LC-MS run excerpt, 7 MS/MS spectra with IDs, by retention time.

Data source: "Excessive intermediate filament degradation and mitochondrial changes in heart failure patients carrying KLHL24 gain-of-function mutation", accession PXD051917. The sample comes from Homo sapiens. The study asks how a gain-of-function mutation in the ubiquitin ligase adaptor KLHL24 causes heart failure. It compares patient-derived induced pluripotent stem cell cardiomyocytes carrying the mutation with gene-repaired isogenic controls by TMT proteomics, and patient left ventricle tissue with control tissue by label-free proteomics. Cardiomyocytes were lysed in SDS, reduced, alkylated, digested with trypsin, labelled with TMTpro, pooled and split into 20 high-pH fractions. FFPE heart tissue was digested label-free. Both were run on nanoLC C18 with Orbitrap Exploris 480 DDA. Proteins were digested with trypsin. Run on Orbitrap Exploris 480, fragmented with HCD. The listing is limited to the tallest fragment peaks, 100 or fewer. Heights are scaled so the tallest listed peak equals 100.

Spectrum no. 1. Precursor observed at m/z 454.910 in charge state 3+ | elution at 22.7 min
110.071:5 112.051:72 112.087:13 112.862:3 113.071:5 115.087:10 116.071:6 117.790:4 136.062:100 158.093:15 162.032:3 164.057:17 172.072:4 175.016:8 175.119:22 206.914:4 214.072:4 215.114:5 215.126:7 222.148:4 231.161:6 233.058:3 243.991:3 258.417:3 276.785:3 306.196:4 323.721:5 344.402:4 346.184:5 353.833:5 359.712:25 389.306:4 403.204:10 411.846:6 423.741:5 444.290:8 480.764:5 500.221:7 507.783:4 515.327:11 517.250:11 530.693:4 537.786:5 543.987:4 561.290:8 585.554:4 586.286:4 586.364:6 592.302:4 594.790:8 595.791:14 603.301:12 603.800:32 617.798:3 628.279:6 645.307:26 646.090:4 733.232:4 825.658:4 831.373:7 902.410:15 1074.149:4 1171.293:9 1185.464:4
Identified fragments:
175.12	y1 +R
346.18	y4 +GGG
403.20	y5 +G
517.25	y6 +N
645.31	y7 +Q
831.37	y9 +AD
902.41	y10 +A
231.16	b1^2+ +[TMTpro]-R
359.71	b4^2+ +AAD
423.74	b5^2+ +Q
480.76	b6^2+ +N
537.79	b8^2+ +GG
158.09	y1-NH3
215.11	y2-NH3
500.22	y6-NH3
628.28	y7-NH3
515.33	b2-NH3
586.36	b3-NH3
172.07	int GGG
112.09	imm(R-NH3)
Proposed sequence: [TMTpro]-RAADQNGGGGR (0.99)

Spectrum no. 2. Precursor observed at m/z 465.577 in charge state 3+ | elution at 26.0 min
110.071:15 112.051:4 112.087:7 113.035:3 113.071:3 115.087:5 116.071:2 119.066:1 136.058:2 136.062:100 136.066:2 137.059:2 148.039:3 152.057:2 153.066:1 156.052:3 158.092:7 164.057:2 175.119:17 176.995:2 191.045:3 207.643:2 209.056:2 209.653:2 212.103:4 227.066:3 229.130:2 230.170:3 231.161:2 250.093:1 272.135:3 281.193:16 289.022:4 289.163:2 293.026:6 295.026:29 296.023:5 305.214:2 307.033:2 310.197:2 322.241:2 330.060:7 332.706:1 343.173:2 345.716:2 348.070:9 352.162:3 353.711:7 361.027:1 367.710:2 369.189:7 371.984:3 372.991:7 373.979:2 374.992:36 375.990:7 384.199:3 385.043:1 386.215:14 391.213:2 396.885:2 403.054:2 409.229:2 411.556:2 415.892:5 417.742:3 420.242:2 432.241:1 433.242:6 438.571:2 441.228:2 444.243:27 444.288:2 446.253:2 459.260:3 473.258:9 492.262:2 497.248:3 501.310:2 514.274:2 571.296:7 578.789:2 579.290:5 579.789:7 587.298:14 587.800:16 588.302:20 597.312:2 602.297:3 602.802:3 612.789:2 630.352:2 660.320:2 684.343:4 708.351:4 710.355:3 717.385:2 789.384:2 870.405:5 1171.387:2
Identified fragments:
175.12	y1 +R
289.16	y2 +N
386.22	y3 +P
514.27	y4 +Q
231.16	b1^2+ +[TMTpro]-R
367.71	b4^2+ +GES
441.23	b5^2+ +M[Oxidation]
158.09	y1-NH3
272.14	y2-NH3
369.19	y3-NH3
497.25	y4-NH3
597.31	y5-CH4SO
684.34	y6-CH4SO
870.41	y8-CH4SO
501.31	b2-NH3
630.35	b3-NH3
717.39	b4-NH3
602.30	b8-NH3^2+
444.24	parent-CH4SO^3+
112.09	imm(R-NH3)
305.21	whole tag
602.80	b8-NH3^2+ M+1
Proposed sequence: [TMTpro]-RGESM[Oxidation]QPNR (0.90)

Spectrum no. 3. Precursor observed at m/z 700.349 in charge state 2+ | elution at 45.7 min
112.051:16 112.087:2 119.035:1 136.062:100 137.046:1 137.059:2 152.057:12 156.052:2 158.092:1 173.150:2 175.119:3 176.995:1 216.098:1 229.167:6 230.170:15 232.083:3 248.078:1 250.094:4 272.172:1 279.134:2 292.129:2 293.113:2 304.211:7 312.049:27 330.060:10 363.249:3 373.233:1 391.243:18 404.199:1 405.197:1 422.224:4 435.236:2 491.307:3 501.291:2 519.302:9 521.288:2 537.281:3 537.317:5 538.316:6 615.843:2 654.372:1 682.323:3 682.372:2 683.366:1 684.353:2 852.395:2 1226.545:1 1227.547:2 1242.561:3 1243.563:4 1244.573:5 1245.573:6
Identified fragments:
175.12	y1 +R
852.40	y7
158.09	y1-NH3
112.09	imm(R-NH3)
Proposed sequence: [TMTpro]-NESFNNQSR (0.90)

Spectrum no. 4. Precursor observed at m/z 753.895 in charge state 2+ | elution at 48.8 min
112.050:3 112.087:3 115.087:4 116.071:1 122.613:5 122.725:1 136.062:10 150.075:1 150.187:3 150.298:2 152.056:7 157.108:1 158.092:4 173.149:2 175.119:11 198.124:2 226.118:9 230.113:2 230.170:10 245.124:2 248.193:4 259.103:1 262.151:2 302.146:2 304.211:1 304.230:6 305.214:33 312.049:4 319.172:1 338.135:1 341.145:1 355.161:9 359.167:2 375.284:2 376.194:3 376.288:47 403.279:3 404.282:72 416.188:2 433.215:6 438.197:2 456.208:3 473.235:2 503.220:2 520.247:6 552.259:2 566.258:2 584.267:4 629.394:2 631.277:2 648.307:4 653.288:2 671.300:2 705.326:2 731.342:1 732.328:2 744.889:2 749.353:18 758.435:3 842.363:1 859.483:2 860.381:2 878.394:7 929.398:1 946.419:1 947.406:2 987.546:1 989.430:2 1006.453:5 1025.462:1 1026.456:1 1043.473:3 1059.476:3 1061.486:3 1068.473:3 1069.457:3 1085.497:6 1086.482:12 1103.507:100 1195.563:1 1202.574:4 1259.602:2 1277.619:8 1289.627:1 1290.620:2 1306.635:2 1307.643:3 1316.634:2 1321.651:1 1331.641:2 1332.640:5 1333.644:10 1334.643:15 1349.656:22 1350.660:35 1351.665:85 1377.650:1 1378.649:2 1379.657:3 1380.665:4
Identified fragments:
175.12	y1 +R
262.15	y2 +S
319.17	y3 +G
376.19	y4 +G
433.22	y5 +G
520.25	y6 +S
648.31	y7 +Q
749.35	y8 +T
878.39	y9 +E
1006.45	y10 +Q
1103.51	y11 +P
552.26	y11^2+
404.28	b1 +[TMTpro]-V
629.39	b3 +PQ
758.44	b4 +E
859.48	b5 +T
987.55	b6 +Q
157.11	y1-H2O
158.09	y1-NH3
245.12	y2-NH3
302.15	y3-NH3
359.17	y4-NH3
416.19	y5-NH3
503.22	y6-NH3
631.28	y7-NH3
731.34	y8-H2O
732.33	y8-NH3
860.38	y9-H2O
989.43	y10-NH3
1085.50	y11-H2O
1086.48	y11-NH3
376.29	a1
744.89	parent-H2O^2+
198.12	int PQ-CO
226.12	int PQ
230.11	int TQ
259.10	int SGGG
355.16	int PQE
456.21	int PQET
584.27	int PQETQ
671.30	int PQETQS
112.09	imm(R-NH3)
305.21	whole tag
Proposed sequence: [TMTpro]-VPQETQSGGGSR (0.99)

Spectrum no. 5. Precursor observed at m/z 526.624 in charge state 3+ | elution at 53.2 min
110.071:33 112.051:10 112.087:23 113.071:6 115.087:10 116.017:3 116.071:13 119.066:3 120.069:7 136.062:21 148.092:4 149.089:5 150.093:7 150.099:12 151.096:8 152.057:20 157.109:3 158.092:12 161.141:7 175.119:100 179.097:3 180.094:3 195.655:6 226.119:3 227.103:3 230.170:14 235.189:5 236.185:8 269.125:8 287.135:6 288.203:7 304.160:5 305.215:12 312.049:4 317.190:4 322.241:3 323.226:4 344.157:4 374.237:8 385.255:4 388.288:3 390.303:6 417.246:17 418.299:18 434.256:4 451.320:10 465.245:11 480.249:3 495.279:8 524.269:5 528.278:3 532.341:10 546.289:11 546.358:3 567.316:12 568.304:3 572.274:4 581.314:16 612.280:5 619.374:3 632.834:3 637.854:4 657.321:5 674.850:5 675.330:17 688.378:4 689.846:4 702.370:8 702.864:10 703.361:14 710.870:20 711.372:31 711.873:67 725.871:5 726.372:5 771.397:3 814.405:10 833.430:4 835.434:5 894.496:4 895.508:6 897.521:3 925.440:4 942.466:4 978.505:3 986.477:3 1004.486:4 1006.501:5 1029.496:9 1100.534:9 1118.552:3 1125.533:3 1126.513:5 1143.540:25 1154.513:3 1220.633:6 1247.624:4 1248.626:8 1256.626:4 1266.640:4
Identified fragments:
175.12	y1 +R
304.16	y2 +E
417.25	y3 +I
546.29	y4 +E
675.33	y5 +E
480.25	y7^2+ +QR
418.30	b1 +[TMTpro]-I
532.34	b2 +N
619.37	b3 +S
581.31	b7^2+
637.85	b8^2+ +I
702.37	b9^2+ +E
157.11	y1-H2O
158.09	y1-NH3
287.14	y2-NH3
528.28	y4-H2O
657.32	y5-H2O
814.41	y6-NH3
942.47	y7-NH3
1029.50	y8-NH3
1143.54	y9-NH3
572.27	y9-NH3^2+
390.30	a1
112.09	imm(R-NH3)
305.22	whole tag
Proposed sequence: [TMTpro]-INSQREEIER (0.99)

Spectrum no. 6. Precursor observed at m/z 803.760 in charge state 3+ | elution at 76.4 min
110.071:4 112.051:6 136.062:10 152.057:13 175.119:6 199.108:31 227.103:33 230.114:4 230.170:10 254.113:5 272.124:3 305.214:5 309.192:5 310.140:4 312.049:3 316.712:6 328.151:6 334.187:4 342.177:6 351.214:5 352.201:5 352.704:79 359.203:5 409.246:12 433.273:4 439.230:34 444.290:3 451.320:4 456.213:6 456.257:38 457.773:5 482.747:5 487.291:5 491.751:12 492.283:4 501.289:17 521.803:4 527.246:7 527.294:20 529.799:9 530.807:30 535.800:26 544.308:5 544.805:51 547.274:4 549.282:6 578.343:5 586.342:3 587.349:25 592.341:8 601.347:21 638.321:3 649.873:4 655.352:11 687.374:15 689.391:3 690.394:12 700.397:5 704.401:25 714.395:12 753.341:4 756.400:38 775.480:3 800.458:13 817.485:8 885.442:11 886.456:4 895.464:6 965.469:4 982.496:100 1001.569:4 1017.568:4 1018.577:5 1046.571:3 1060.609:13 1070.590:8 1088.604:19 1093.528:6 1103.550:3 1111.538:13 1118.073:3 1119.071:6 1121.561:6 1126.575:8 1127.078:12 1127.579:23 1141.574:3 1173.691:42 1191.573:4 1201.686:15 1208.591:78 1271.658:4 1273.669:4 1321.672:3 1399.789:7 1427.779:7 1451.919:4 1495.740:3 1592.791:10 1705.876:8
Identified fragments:
359.20	y3 +PRS
456.26	y4 +P
527.29	y5 +A
655.35	y6 +Q
756.40	y7 +T
885.44	y8 +E
982.50	y9 +P
491.75	y9^2+
1111.54	y10 +E
1208.59	y11 +P
1321.67	y12 +L
1495.74	y14 +SS
1592.79	y15 +P
1705.88	y16 +L
704.40	b3 +[TMTpro]-RQD
352.70	b3^2+
817.49	b4 +L
409.25	b4^2+
457.77	b5^2+ +P
1001.57	b6 +S
501.29	b6^2+
1088.60	b7 +S
544.81	b7^2+
1201.69	b8 +L
601.35	b8^2+
649.87	b9^2+ +P
1427.78	b10 +E
714.40	b10^2+
342.18	y3-NH3
439.23	y4-NH3
638.32	y6-NH3
965.47	y9-NH3
482.75	y9-H2O^2+
1093.53	y10-H2O
1191.57	y11-NH3
687.37	b3-NH3
800.46	b4-NH3
492.28	b6-H2O^2+
1070.59	b7-H2O
535.80	b7-H2O^2+
592.34	b8-H2O^2+
1060.61	a7
1173.69	a8
1399.79	a10
199.11	int PE-CO
227.10	int PE
230.11	int TQ
254.11	int PSS-H2O
272.12	int PSS
310.14	int PET-H2O
328.15	int PET
351.21	int PPR
527.25	int PETQA
305.21	whole tag
Proposed sequence: [TMTpro]-RQDLPSSLPEPETQAPPRS (0.99)

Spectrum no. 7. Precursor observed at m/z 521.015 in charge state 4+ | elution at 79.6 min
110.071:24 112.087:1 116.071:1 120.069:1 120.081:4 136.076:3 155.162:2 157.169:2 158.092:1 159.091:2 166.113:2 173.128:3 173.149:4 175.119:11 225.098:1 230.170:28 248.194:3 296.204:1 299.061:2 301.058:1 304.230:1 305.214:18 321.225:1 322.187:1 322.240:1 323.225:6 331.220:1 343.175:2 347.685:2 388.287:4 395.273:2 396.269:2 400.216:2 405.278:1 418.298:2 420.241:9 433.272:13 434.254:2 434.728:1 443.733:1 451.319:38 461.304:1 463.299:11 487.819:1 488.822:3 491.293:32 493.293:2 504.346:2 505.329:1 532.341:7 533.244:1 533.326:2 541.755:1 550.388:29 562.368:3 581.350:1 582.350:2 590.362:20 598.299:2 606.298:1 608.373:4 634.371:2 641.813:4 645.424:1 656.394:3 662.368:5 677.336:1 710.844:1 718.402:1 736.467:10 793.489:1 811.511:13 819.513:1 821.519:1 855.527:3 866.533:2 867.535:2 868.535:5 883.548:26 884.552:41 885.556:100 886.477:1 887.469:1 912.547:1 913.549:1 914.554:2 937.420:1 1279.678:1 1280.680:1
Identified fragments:
175.12	y1 +R
331.22	y2 +R
166.11	y2^2+
347.69	y5^2+ +AYE
541.76	y8^2+ +QME
598.30	y9^2+ +L
641.81	y10^2+ +S
420.24	b1 +[TMTpro]-D
533.33	b2 +L
662.37	b3 +E
400.22	b4^2+ +H
443.73	b5^2+ +S
158.09	y1-NH3
606.30	y4-NH3
677.34	y5-NH3
937.42	y7-NH3
533.24	y8-NH3^2+
434.73	b5-H2O^2+
505.33	a2
634.37	a3
110.07	imm(H)
112.09	imm(R-NH3)
136.08	imm(Y)
305.21	whole tag
Proposed sequence: [TMTpro]-DLEHSLQMEAYERR (0.90)